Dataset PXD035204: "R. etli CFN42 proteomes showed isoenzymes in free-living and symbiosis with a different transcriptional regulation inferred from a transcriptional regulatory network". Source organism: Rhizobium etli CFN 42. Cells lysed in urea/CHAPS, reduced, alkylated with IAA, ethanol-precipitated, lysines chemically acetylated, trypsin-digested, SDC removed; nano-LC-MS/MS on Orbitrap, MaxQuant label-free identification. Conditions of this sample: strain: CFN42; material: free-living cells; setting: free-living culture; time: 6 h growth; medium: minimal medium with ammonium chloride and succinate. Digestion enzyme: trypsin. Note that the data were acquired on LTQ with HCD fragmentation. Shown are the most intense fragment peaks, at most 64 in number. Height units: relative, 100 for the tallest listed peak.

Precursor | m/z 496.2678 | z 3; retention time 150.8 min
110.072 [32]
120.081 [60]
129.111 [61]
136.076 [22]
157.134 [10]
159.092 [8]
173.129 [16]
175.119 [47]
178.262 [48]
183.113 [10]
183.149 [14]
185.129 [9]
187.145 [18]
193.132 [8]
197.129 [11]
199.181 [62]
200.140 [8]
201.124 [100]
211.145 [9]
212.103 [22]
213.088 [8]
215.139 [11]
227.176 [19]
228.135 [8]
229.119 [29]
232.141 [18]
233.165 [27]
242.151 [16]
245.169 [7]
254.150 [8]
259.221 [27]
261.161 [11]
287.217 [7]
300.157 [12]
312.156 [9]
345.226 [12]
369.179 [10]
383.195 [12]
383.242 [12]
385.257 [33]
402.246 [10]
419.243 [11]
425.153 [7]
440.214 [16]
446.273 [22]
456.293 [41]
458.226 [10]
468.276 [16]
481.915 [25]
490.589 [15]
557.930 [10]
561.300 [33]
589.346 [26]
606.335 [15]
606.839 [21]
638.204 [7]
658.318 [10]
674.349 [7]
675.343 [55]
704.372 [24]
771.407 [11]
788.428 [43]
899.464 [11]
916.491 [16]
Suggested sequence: DLASALQLNDTIGR [confident, 99%]
Mods: none
Calculated mass: 1485.7787 Da
Protein match: Glucose-6-phosphate 1-dehydrogenase (zwf1, Q2KCB6)
Assignments:
* 175.119 = y1
* 232.141 = y2
* 345.226 = y3
* 446.273 = y4
* 561.300 = y5
* 675.343 = y6
* 788.428 = y7
* 916.491 = y8
* 229.119 = b2
* 300.157 = b3
* 458.226 = b5
* 658.318 = y6-NH3
* 771.407 = y7-NH3
* 899.464 = y8-NH3
* 369.179 = b4-H2O
* 440.214 = b5-H2O
* 201.124 = a2
* 490.589 = prec-NH3^3+